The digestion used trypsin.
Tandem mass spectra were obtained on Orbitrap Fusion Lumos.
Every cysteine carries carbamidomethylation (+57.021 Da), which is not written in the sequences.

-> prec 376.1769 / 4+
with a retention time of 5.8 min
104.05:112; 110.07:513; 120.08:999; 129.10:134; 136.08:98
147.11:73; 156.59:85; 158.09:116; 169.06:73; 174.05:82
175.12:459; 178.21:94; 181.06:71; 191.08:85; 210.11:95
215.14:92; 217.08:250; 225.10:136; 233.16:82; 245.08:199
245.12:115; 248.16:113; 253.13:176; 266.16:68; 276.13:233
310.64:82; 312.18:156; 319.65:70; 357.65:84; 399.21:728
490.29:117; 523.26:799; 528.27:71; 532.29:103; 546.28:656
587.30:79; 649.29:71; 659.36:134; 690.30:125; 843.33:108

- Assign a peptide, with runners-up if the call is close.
  HKDSMDELFSHR (0.99)

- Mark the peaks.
  y(1) = 175.12, y(2) = 312.18, y(2)++ = 156.59, y(3) = 399.21, y(4) = 546.28, y(5) = 659.36, b(2) = 266.16, b(6)++ = 357.65, b(7) = 843.33, y(1)-NH3 = 158.09, y(4)-H2O = 528.27, int(DE-CO) = 217.08, int(SH) = 225.10, int(DE) = 245.08, M immonium = 104.05, H immonium = 110.07, F immonium = 120.08

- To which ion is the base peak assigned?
  The peak at m/z 120.08 belongs to F immonium, i.e. the immonium ion of phenylalanine.

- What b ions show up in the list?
  b2, b6 and b7.